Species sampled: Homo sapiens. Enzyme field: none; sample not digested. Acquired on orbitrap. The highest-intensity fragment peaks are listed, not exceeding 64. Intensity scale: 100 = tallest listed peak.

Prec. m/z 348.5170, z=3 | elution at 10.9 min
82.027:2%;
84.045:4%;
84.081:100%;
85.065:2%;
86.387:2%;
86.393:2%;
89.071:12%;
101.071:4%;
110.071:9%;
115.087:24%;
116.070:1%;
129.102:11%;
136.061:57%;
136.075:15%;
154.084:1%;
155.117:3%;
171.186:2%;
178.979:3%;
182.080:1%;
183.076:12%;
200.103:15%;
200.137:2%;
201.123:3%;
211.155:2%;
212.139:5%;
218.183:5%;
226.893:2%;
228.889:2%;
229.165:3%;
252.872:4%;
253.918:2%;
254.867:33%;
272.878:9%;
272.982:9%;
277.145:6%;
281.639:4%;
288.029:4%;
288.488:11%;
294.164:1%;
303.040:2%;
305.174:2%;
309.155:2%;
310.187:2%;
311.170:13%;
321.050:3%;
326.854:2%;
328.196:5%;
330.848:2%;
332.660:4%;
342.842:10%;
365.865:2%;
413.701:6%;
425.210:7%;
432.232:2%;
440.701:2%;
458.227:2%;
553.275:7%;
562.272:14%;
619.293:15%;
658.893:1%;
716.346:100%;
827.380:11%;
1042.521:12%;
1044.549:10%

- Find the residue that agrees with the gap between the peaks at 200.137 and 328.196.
  With a residue mass of 128.059, glutamine (Q) matches the gap of 128.059.

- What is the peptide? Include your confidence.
  * KAQPGHRSY 99%

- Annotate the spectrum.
  84.05 is Imm-Q-NH3, 84.08 is Imm-K-NH3, 101.07 is Imm-Q, 110.07 is Imm-H, 136.08 is Imm-Y, 182.08 is y1, 200.14 is b2, 281.64 is y4^2+, 310.19 is b3-H2O, 311.17 is b3-NH3, 328.20 is b3, 342.84 is p-NH3^3+, 413.70 is y7-H2O^2+, 425.21 is y3, 458.23 is y8^2+, 562.27 is y4, 619.29 is y5, 716.35 is y6, 827.38 is y7-NH3